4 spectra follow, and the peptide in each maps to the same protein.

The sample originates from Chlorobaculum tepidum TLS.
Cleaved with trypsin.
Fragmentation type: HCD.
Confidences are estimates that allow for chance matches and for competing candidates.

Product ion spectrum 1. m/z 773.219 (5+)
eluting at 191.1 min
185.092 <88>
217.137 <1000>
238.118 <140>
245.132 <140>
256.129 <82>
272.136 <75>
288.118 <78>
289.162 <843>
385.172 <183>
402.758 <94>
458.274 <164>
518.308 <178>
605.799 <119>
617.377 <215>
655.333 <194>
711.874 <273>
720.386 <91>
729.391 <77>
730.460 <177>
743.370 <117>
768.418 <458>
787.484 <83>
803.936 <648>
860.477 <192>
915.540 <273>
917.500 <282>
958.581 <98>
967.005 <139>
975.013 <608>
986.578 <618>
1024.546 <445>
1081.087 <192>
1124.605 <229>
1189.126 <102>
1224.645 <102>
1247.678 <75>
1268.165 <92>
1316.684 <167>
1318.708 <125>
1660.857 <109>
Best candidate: MIPLGLHVLGQAPSAESLVDNLALLVSHSRPELDNR (0.99)
Ion assignments: 185.092 int PS; 217.137 a2; 238.118 int APS-H2O; 245.132 b2; 256.129 int APS; 272.136 y2-NH3; 288.118 int SAE; 289.162 y2; 385.172 int PSAE; 518.308 int PLGLH; 605.799 y10^2; 617.377 int PLGLHV; 655.333 y11^2; 711.874 y12^2; 743.370 y6; 768.418 y13^2; 803.936 y14^2; 860.477 y15^2; 917.500 y16^2; 975.013 y17^2; 1024.546 y18^2; 1081.087 y19^2; 1124.605 y20^2; 1189.126 y21^2; 1224.645 y22^2; 1268.165 y23^2; 1316.684 y24^2

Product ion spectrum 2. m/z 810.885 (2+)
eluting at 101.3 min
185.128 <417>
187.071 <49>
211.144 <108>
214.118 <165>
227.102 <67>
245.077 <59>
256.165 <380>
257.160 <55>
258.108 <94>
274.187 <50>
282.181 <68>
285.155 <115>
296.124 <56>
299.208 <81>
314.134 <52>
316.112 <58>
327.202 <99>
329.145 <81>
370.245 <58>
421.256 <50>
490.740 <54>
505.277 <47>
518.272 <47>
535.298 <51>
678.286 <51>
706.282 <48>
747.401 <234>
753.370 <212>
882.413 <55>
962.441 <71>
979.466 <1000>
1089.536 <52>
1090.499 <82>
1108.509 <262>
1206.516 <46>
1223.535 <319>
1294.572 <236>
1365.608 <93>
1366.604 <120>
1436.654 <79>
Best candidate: LAAAADEPESMNFVR (0.99)
Ion assignments: 185.128 b2; 187.071 int AD; 214.118 int AAA; 227.102 int EP; 245.077 int DE; 256.165 b3; 257.160 y2-NH3; 258.108 int AAD; 274.187 y2; 285.155 int AAAA; 296.124 int PES-H2O; 299.208 a4; 314.134 int PES; 316.112 int ADE; 327.202 b4; 329.145 int AAAD; 421.256 y3; 518.272 y4-NH3; 535.298 y4; 706.282 int PESMNF; 753.370 y6; 882.413 y7; 962.441 y8-NH3; 979.466 y8; 1090.499 y9-H2O; 1108.509 y9; 1206.516 y10-NH3; 1223.535 y10; 1294.572 y11; 1365.608 y12; 1366.604 y12 iso1; 1436.654 y13

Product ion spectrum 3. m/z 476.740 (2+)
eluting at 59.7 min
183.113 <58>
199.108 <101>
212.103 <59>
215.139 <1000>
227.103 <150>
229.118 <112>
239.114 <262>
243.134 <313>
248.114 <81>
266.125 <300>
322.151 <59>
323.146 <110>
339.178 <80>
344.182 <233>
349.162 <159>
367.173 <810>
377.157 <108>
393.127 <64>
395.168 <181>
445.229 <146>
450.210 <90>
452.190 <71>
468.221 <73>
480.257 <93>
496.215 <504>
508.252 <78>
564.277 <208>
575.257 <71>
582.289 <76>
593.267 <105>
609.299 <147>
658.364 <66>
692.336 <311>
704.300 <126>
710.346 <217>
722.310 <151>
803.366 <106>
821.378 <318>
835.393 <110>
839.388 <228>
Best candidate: IEGAHTPEV (0.99)
Ion assignments: 199.108 int TP; 215.139 a2; 227.103 int PE; 229.118 y2-H2O; 239.114 int HT; 243.134 b2; 266.125 int GAH; 344.182 y3; 367.173 int GAHT; 395.168 int EGAH; 445.229 y4; 480.257 a5; 508.252 b5; 564.277 y5-H2O; 582.289 y5; 609.299 b6; 692.336 y7-H2O; 710.346 y7; 821.378 y8-H2O; 835.393 b8; 839.388 y8

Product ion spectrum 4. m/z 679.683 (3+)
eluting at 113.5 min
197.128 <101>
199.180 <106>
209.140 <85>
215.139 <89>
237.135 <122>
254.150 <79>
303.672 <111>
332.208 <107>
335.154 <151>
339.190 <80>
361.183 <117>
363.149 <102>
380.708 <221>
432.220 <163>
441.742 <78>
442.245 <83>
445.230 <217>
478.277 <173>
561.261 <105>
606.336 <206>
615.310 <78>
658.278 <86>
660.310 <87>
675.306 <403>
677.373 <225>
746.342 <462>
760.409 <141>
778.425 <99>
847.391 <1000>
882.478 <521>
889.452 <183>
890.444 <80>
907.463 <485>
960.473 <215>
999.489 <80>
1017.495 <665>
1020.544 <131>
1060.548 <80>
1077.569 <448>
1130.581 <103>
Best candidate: HVLQQATELGITANEAADR (0.99)
Ion assignments: 197.128 int IT-H2O; 209.140 a2; 215.139 int IT; 237.135 b2; 303.672 b5^2; 332.208 b3-H2O; 339.190 b6^2; 361.183 y3; 380.708 b7-H2O^2; 432.220 y4; 445.230 b8-H2O^2; 478.277 b4; 561.261 y5; 606.336 b5; 658.278 y6-NH3; 675.306 y6; 677.373 b6; 746.342 y7; 760.409 b7-H2O; 778.425 b7; 847.391 y8; 889.452 b8-H2O; 890.444 b8-NH3; 907.463 b8; 960.473 y9; 999.489 y10-H2O; 1017.495 y10; 1020.544 b9; 1060.548 b10-NH3; 1077.569 b10; 1130.581 y11

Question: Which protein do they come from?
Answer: magnesium chelatase (bchH-1, Q8KB39).

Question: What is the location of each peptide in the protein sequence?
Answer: MIPLGLHVLGQAPSAESLVDNLALLVSHSRPELDNR (707-742), LAAAADEPESMNFVR (1002-1016), HVLQQATELGITANEAADR (1018-1036), IEGAHTPEV (1270-1278).

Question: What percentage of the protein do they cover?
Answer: Sequence coverage is 6% (79 of 1278 residues).